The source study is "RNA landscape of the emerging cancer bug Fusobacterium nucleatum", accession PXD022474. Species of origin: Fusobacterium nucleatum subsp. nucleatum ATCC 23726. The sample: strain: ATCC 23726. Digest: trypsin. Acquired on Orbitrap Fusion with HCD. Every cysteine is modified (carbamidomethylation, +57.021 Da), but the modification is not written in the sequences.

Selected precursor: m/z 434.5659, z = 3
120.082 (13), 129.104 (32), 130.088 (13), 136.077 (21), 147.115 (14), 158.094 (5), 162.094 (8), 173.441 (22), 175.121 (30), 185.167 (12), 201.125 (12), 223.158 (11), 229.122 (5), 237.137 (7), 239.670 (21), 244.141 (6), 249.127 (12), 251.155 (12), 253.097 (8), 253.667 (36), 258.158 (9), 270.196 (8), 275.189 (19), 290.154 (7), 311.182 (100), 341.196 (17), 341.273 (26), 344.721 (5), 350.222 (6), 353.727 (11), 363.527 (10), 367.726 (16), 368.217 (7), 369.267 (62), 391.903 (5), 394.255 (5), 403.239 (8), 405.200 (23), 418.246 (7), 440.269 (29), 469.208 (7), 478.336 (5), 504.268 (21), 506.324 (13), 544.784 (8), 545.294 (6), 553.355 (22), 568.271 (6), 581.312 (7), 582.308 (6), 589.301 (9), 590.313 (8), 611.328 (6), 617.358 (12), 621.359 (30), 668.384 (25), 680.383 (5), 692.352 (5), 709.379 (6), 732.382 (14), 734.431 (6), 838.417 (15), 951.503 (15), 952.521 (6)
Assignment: RLVHDLVM[Oxidation]M[Oxidation]R (confidence 99%)
Modified residues: oxidation on M8 and oxidation on M9
Elemental formula: C54H96N18O15S2
Mass error: +1.1 ppm
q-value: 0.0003
Organism: Fusobacterium nucleatum
Stretches of unproven order: R1-L2, V7-M9
Identified fragments: 175.121 y1+; 568.271 y4+; 270.196 b2+; 369.267 b3+; 506.324 b4+; 253.667 b4++; 621.359 b5+; 311.182 b5++; 734.431 b6+; 367.726 b6++; 158.094 y1-NH3+; 258.158 y2-CH4SO+; 405.200 y3-CH4SO+; 504.268 y4-CH4SO+; 732.382 y6-CH4SO+; 341.273 a3+; 350.222 internal-LVH